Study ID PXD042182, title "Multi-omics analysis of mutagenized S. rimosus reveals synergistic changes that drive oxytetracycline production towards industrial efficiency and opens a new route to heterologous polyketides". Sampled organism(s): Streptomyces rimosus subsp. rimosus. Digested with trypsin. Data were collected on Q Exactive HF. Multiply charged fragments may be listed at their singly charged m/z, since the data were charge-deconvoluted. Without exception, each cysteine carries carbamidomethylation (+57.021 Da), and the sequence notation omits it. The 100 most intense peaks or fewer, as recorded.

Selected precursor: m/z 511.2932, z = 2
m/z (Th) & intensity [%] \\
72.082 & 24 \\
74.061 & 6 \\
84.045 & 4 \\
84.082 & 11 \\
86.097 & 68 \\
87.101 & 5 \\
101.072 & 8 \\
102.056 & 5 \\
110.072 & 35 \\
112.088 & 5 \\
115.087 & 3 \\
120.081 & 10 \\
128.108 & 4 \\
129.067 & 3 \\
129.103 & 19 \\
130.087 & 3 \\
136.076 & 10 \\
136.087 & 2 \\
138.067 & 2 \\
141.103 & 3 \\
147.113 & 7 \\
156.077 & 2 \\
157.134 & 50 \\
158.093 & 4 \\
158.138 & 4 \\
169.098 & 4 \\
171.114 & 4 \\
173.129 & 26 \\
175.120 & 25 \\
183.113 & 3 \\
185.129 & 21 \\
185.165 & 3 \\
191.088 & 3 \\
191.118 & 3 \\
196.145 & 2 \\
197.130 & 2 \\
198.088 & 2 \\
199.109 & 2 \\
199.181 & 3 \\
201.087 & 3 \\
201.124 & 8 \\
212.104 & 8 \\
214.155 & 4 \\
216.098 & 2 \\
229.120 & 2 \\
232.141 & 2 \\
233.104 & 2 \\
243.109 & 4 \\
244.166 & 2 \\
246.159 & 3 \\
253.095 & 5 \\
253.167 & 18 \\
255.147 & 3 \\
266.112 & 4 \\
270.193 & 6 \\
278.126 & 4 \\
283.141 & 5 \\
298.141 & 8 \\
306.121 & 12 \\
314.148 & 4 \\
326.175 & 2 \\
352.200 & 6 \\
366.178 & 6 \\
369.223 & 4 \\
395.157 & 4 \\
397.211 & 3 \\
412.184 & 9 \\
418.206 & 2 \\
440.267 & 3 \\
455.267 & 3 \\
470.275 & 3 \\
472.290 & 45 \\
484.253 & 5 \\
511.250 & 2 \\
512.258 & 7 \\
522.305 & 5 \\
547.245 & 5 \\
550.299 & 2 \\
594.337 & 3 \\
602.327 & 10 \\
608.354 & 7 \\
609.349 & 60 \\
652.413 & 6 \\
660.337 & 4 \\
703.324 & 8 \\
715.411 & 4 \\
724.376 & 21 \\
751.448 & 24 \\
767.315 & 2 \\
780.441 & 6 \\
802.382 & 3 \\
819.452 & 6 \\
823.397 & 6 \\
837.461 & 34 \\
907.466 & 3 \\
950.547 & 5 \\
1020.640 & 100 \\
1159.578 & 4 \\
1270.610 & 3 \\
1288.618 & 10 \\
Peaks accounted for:
y1	175.120
y4	472.290
y5	609.349
y6	724.376
y7	837.461
y8	950.547
b2	185.129
b5	550.299
y1-NH3	158.093
y4-NH3	455.267
y7-H2O	819.452
a2	157.134
a5	522.305
PT-CO internal	171.114
TV-CO internal	173.129
TV-H2O internal	183.113
PT internal	199.109
TV internal	201.124
LD internal	229.120
DH internal	253.095
LDH internal	366.178
Imm-V	72.082
Imm-T	74.061
Imm-L/I	86.097
Imm-H	110.072
Imm-R-NH3	112.088
Imm-L/I iso1	87.101
a2 iso1	158.138
Assignment: AILDHPTVR
Reliability: firm
Other possibilities: n/a
Mods: none | Molecular formula: C45H76N14O13 | Theoretical neutral mass: 1020.5716 Da | Precursor mass error: +0.2 ppm | Bonds covered: 6 of 8 | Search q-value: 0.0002 | From protein: S-adenosyl methyltransferase (SRIMR7_05735, A0ABY3YVG7) | Location: 158-166 | Stretches of unproven order: P6-V8